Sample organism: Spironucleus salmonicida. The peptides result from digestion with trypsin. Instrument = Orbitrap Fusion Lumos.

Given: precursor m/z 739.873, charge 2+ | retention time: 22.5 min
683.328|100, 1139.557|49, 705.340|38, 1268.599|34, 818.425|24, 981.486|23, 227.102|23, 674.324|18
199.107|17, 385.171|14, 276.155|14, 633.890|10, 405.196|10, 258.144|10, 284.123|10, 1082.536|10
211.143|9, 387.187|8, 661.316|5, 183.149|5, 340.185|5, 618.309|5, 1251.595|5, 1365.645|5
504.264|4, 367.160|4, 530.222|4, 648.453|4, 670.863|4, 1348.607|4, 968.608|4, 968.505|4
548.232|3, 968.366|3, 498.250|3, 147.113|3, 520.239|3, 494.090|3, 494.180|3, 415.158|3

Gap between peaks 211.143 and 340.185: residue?
A gap of 129.042 fits glutamate (E), residue mass 129.043.

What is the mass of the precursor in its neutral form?
Taking the proton mass 1.00728 off the m/z and then multiplying by 2 gives 1477.731 Da.

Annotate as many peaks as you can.
147.113 y(1) +K | 276.155 y(2) +E | 405.196 y(3) +E | 504.264 y(4) +V | 618.309 y(5) +N | 705.340 y(6) +S | 818.425 y(7) +I | 981.486 y(8) +Y | 1082.536 y(9) +T | 1139.557 y(10) +G | 1268.599 y(11) +E | 1365.645 y(12) +P | 683.328 y(12)^2+ | 211.143 b(2) +IP | 340.185 b(3) +E | 498.250 b(5) +GT | 661.316 b(6) +Y | 258.144 y(2)-H2O | 387.187 y(3)-H2O | 674.324 y(12)-H2O^2+ | 183.149 a(2) | 199.107 int. PE-CO | 227.102 int. PE | 284.123 int. PEG | 385.171 int. PEGT | 548.232 int. PEGTY

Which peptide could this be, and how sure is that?
#1 IPEGTYISNVEEK (99%)

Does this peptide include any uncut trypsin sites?
It has none.

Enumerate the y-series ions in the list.
y1, y2, y3, y4, y5, y6, y7, y8, y9, y10, y11 and y12.